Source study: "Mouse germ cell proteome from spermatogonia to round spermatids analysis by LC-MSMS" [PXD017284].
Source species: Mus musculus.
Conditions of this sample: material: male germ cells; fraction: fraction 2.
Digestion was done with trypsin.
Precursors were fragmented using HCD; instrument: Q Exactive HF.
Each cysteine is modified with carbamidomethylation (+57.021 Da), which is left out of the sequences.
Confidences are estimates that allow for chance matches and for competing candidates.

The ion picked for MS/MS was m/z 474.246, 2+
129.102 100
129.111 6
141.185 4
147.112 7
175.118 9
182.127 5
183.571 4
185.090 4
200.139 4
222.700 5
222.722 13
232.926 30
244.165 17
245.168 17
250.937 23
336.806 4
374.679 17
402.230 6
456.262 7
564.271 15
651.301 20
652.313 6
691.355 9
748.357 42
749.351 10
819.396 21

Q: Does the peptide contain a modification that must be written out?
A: The answer is no.

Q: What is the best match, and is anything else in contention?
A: KAPSSSSQR 99%

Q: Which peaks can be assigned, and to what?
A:
129.111 → R immonium
175.118 → y1
182.127 → b2-H2O
200.139 → b2
374.679 → y7^2+
564.271 → y5
651.301 → y6
748.357 → y7
819.396 → y8

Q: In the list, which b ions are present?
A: b2.

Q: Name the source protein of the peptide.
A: 116 kDa U5 small nuclear ribonucleoprotein component (Eftud2, O08810), residues 358 to 366.

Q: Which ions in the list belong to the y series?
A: y1, y5, y6, y7 and y8.

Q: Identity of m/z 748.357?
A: m/z 748.357, ion y7, the last 7 residues (PSSSSQR), charge 1+.